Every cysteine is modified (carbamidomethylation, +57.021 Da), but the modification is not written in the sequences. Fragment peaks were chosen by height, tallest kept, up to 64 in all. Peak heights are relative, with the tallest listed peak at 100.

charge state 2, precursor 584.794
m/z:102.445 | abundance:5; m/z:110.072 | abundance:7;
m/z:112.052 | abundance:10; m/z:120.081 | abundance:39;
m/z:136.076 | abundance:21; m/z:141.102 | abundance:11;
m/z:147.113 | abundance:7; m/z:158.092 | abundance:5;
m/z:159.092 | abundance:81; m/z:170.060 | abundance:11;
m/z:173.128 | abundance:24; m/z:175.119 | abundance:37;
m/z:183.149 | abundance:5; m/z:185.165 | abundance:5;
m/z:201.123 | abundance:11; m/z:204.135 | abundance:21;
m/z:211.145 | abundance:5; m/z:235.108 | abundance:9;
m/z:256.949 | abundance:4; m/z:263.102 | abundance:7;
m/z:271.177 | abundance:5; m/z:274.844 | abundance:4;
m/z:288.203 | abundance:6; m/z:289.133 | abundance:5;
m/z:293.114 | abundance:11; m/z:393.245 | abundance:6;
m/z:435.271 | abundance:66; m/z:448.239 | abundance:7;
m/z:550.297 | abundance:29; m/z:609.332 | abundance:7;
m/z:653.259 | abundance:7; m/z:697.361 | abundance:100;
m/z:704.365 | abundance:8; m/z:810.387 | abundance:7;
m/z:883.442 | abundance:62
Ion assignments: y1 +R = 175.12 | y2 +I = 288.20 | y3 +F = 435.27 | y4 +D = 550.30 | y5 +F = 697.36 | y6 +W = 883.44 | y1-NH3 = 158.09 | y2-NH3 = 271.18 | int(FD-CO) = 235.11 | int(FD) = 263.10 | imm(F) = 120.08 | imm(W) = 159.09
Best match: GDIWFDFIR
Probability correct: 99%
Could also be: none in contention
PTMs: none
Formula: C57H77N13O14
Calculated monoisotopic mass: 1167.5713 Da
Share of listed intensity explained: 68%
Bonds covered: 6 of 8
From protein: Trypsin domain/PDZ (TPE_2201, S5ZWC2)
Order not fixed by the main ion series: G1-I3

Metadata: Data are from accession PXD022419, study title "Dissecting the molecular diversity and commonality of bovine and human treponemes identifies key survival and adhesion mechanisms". Experimental condition: organism: Treponema pedis; material: cell pellet. The digestion used trypsin. MS used: Q Exactive.